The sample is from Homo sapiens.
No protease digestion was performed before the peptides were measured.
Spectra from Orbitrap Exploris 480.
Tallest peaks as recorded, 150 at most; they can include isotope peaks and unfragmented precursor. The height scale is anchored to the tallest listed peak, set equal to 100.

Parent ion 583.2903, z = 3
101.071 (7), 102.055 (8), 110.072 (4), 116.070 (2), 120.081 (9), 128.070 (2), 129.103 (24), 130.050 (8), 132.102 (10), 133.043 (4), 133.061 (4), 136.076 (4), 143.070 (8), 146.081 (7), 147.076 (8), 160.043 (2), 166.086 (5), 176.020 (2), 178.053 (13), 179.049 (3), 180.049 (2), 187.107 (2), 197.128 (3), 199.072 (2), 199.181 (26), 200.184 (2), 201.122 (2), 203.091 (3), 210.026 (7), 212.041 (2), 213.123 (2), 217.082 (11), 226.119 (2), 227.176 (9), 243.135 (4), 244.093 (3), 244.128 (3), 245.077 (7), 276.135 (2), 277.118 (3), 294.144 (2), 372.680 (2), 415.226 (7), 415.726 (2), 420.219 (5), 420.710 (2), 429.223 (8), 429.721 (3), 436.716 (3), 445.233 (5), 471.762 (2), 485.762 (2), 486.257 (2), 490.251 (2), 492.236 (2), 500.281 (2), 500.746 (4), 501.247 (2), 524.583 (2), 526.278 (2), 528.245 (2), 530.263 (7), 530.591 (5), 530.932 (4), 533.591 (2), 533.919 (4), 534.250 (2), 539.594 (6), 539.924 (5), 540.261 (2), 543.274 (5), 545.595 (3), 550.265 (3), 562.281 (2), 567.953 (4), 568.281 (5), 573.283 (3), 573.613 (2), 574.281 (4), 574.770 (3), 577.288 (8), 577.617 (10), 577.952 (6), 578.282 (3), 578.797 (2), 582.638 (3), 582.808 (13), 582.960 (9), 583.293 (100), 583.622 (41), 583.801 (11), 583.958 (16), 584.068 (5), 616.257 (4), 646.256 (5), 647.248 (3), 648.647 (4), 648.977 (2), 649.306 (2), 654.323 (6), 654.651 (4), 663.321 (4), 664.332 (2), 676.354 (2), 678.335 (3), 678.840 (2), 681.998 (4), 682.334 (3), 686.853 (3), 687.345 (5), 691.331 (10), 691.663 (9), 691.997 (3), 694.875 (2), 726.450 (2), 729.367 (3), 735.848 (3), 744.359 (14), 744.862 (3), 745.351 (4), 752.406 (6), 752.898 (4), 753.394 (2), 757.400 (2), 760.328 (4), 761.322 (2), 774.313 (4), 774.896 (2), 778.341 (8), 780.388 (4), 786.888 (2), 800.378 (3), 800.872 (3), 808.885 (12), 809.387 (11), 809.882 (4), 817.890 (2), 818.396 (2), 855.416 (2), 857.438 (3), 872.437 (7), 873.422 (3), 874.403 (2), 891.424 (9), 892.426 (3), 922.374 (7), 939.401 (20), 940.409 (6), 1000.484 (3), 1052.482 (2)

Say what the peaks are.
132.102 y1+ +I, 663.321 y5+, 778.341 y6+ +D, 891.424 y7+ +L, 694.875 y11++, 752.406 y12++ +D, 245.077 b2+ +DE, 616.257 b5+ +DKQ, 744.359 b6+ +K, 372.680 b6++, 857.438 b7+ +I, 429.223 b7++, 485.762 b8++ +L, 543.274 b9++ +D, 687.345 b11++ +KC(cam), 808.885 b13++ +NE, 243.135 y2-H2O+, 760.328 y6-H2O+, 761.322 y6-NH3+, 873.422 y7-H2O+, 874.403 y7-NH3+, 420.219 b7-H2O++, 420.710 b7-NH3++, 678.335 b11-H2O++, 735.848 b12-NH3++, 800.378 b13-NH3++, 217.082 a2+, 577.288 precursor-H2O+++, 577.617 precursor-NH3+++, 583.293 precursor+++, 500.281 int DKQK, 101.071 imm Q, 102.055 imm E, 133.043 imm C(cam), 429.721 b7++ 13C, 577.952 precursor-NH3+++ 13C, 578.282 precursor-NH3+++ 13C2, 678.840 b11-H2O++ 13C, 809.387 b13++ 13C, 809.882 b13++ 13C2, 892.426 y7+ 13C

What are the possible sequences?
DEDKQKILDKC(cam)NEI
Match confidence: 99%
Not ruled out: none close

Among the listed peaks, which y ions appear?
y1, y5, y6, y7, y11 and y12.

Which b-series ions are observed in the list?
b2, b5, b6, b7, b8, b9, b11 and b13.

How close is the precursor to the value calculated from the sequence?
We calculate m/z 583.2892, so the error is +1.9 ppm.